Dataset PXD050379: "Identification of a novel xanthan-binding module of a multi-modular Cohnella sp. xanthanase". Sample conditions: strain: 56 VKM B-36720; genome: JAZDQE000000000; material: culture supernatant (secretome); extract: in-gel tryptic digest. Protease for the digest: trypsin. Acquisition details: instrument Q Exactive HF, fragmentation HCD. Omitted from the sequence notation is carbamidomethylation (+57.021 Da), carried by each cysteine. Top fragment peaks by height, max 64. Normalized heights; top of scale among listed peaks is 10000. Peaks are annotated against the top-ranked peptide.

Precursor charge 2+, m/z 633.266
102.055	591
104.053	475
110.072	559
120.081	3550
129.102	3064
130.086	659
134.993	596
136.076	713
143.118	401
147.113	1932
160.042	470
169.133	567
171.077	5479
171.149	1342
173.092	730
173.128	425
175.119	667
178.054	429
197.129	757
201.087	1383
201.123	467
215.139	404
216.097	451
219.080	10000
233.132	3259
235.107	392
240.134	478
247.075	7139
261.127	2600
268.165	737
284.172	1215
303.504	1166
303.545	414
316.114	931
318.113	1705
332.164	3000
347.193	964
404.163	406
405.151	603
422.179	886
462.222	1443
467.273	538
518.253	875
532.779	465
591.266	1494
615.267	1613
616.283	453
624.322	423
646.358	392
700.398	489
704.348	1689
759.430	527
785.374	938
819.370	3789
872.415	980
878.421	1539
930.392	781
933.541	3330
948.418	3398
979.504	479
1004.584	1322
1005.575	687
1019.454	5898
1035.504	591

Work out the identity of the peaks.
147.113 [y(1)], 347.193 [y(3)], 462.222 [y(4)], 591.266 [y(5)], 704.348 [y(6)], 819.370 [y(7)], 948.418 [y(8)], 1019.454 [y(9)], 247.075 [b(2)], 318.113 [b(3)], 129.102 [y(1)-18], 130.086 [y(1)-17], 219.080 [a(2)], 173.092 [int AE-28], 201.087 [int AE], 316.114 [int AED], 102.055 [imm(E)], 104.053 [imm(M)]

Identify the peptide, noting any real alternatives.
- DMAEDLEDAEK - 0.99

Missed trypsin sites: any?
None present.